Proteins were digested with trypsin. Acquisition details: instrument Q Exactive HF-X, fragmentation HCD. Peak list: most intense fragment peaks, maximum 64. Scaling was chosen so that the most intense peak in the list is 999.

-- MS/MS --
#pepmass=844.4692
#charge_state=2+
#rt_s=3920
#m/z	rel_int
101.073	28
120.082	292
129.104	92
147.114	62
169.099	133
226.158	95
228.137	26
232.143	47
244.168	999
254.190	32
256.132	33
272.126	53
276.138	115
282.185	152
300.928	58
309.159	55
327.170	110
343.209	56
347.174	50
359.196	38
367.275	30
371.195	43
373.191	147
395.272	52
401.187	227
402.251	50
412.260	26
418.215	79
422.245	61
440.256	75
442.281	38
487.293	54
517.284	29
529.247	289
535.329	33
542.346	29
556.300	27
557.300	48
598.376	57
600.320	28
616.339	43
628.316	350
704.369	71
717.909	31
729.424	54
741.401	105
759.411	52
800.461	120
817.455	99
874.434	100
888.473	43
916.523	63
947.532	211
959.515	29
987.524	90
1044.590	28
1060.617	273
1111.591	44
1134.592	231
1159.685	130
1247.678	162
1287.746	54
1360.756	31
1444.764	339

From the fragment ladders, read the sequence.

The precursor sits at m/z 844.4692 with charge 2+, so the neutral mass is 1686.924 Da.

We read the y series from the C-terminus, starting from water plus a proton (19.018):
y1 147.114: +128.096 = K
y2 244.168: +97.054 = P
y3 359.196: +115.028 = D
y4 487.293: +128.097 = K
y5 616.339: +129.046 = E
y6 729.424: +113.085 = L/I
y7 800.461: +71.037 = A
y8 947.532: +147.071 = F
y9 1060.617: +113.085 = L/I
y10 1159.685: +99.068 = V
y11 1287.746: +128.061 = Q
MH+ - last y ion: 400.19 = an unresolved gap

Start at 1.007 (a proton) and follow the b series from the N-terminus:
b? 401.187: +400.180 = an unresolved gap
b? 529.247: +128.060 = Q
b? 628.316: +99.069 = V
b? 741.401: +113.085 = L/I
b? 888.473: +147.072 = F
b? 959.515: +71.042 = A
b? 1444.764: +485.249 = an unresolved gap
The last b ion falls 225.16 short of MH+ minus water, which corresponds to possibly K + P

From these steps alone: {400.180}QVLFALEKDPK. Read L as L or I.

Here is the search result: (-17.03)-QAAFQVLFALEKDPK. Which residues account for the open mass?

- (-17.03)-QAAF: calculated 400.175, observed 400.180
The peptide's calculated mass is 1686.898 Da.

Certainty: 99%
Peak assignments: 147.114 = y1+ +K; 244.168 = y2+ +P; 359.196 = y3+ +D; 487.293 = y4+ +K; 616.339 = y5+ +E; 729.424 = y6+ +L; 800.461 = y7+ +A; 947.532 = y8+ +F; 1060.617 = y9+ +L; 1159.685 = y10+ +V; 1287.746 = y11+ +Q; 717.909 = y12++ +F; 401.187 = b4+; 529.247 = b5+ +Q; 628.316 = b6+ +V; 741.401 = b7+ +L; 888.473 = b8+ +F; 959.515 = b9+ +A; 1444.764 = b13+; 129.104 = y1-H2O+; 226.158 = y2-H2O+; 373.191 = a4+; 600.320 = a6+; 228.137 = int QV; 276.138 = int FQ; 347.174 = int AFQ; 418.215 = int AAFQ; 101.073 = Q immonium; 120.082 = F immonium
Probably mixed in: SAPAIIFIDEIDAVGR, 2+, precursor 843.97. Ions: 232.143 = y2+; 256.132 = b3+; 327.170 = b4+; 402.251 = y4+; 440.256 = b5+; 759.411 = y7+; 874.434 = y8+; 987.524 = y9+; 1134.592 = y10+; 1247.678 = y11+; 1360.756 = y12+